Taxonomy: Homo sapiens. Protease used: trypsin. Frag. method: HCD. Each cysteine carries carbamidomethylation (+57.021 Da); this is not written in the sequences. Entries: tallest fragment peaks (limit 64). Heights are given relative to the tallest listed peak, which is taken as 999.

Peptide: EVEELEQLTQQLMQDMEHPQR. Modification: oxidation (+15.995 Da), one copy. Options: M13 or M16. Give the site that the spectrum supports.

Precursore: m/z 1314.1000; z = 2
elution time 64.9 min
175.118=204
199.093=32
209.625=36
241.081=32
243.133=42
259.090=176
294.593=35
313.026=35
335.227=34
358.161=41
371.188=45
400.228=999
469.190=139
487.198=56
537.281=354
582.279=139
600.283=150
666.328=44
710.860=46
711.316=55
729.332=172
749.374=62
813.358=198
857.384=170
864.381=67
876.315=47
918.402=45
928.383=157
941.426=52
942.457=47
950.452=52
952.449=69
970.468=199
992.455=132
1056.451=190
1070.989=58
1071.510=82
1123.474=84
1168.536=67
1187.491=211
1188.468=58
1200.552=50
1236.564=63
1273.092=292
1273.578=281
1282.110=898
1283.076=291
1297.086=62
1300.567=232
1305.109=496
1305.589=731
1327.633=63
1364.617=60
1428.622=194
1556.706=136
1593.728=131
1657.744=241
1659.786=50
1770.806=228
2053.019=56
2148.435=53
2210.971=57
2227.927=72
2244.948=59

The modification lies on M16, hence EVEELEQLTQQLMQDM(+15.99)EHPQR. Agreement with y6 at 813.358, y7 at 928.383 and y8 at 1056.451 is found for M16 but not for M13.

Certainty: 0.95
Fragment annotation: 175.12 is y1; 241.08 is int EE-18; 243.13 is int EL; 259.09 is int EE; 358.16 is b3; 371.19 is int LEQ; 400.23 is y3; 469.19 is b4-18; 487.20 is b4; 537.28 is y4; 582.28 is b5-18; 600.28 is b5; 666.33 is y5; 711.32 is b6-18; 729.33 is b6; 813.36 is y6; 857.38 is b7; 928.38 is y7; 941.43 is y15-17^2+; 952.45 is b8-18; 970.47 is b8; 992.46 is y8-64; 1056.45 is y8; 1070.99 is y17^2+; 1071.51 is b9; 1187.49 is y9; 1236.56 is y10-64; 1300.57 is y10; 1305.11 is parent-18^2+; 1305.59 is parent-17^2+; 1327.63 is b11; 1428.62 is y11; 1556.71 is y12; 1593.73 is y13-64; 1657.74 is y13; 1770.81 is y14; 2210.97 is b18-17; 2227.93 is b18